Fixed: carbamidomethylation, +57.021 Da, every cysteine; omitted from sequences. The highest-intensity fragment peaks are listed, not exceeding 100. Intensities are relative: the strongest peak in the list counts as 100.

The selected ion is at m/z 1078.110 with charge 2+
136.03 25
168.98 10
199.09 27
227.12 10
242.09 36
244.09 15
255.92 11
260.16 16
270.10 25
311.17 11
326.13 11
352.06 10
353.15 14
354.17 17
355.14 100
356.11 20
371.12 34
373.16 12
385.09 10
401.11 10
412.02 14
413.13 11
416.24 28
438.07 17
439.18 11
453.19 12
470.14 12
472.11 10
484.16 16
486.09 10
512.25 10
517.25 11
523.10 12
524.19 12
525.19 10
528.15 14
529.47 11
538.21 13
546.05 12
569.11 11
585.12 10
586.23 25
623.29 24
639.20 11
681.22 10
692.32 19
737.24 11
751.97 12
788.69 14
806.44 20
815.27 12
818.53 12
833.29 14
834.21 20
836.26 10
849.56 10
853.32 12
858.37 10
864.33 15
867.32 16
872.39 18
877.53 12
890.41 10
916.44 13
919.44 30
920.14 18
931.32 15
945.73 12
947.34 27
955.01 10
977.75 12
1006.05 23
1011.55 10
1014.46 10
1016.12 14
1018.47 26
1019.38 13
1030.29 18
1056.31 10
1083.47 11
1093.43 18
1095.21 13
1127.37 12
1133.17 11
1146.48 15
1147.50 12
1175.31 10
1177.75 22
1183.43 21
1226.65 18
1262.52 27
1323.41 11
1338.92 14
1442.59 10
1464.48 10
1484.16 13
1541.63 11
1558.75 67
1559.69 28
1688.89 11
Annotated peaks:
260.16 → y2
416.24 → y4
692.32 → y6
806.44 → y7
919.44 → y8
1018.47 → y9
1146.48 → y10
1558.75 → y14
227.12 → b2
355.14 → b3
242.09 → y2-H2O
512.25 → y5-NH3
199.09 → a2
136.03 → imm Y
356.11 → b3+i
1019.38 → y9+i
1147.50 → y10+i
1559.69 → y14+i
First choice: IIQLEPNNSQVLNYLGVLK 98%
Theoretical neutral mass: 2154.2049 Da
Explained intensity: 31%
Bond coverage: 10 of 18
Species: Trichodesmium erythraeum
Measured neutral mass: 2154.205 Da
Order not fixed by the main ion series: L4-E5, P6-S9, Y14-L15, G16-V17, L18-K19

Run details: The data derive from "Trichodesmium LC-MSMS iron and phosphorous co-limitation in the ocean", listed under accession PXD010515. The sample analysed here came from Trichodesmium erythraeum IMS101. enzyme=trypsin. Instrument of acquisition: Orbitrap Fusion. Fragment m/z values are accurate only to about 0.5.